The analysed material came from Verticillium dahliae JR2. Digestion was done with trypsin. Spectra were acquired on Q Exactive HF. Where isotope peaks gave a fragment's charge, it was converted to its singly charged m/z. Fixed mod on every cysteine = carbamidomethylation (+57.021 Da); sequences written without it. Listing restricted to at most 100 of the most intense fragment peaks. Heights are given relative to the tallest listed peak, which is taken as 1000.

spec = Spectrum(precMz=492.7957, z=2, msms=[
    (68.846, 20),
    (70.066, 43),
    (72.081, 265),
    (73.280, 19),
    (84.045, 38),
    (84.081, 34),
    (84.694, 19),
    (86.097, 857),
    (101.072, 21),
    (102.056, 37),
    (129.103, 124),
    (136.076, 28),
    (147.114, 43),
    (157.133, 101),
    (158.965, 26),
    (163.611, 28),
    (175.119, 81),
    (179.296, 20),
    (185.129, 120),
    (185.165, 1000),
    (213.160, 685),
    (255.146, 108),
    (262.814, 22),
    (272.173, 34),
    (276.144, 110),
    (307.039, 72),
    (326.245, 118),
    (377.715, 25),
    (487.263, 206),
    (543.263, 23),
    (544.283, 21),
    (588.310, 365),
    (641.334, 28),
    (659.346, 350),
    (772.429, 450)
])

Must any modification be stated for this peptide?
None to report.

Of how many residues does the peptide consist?
10 residues.

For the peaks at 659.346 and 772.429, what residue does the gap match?
gap=113.083; residue=leucine or isoleucine (L/I); residue mass=113.084

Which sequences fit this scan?
1. LVLATGGTPR, 0.99

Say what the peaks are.
m/z 70.066: Imm-P
m/z 72.081: Imm-V
m/z 86.097: Imm-L/I
m/z 157.133: internal LA-28
m/z 175.119: y1
m/z 185.129: internal LA
m/z 185.165: a2
m/z 213.160: b2
m/z 255.146: y2-17
m/z 272.173: y2
m/z 326.245: b3
m/z 377.715: y8-18(2+)
m/z 487.263: y5
m/z 588.310: y6
m/z 641.334: y7-18
m/z 659.346: y7
m/z 772.429: y8

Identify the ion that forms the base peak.
The ion at m/z 185.165 is a2, corresponding to the first 2 residues (LV), charge 1+, minus CO.

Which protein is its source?
Rieske domain-containing protein (VDGE_06722, A0A444RVY4), residues 268 to 277 (not unique: other genes encoding it, 1).

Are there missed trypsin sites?
Missed sites: 0.

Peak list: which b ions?
b2 and b3.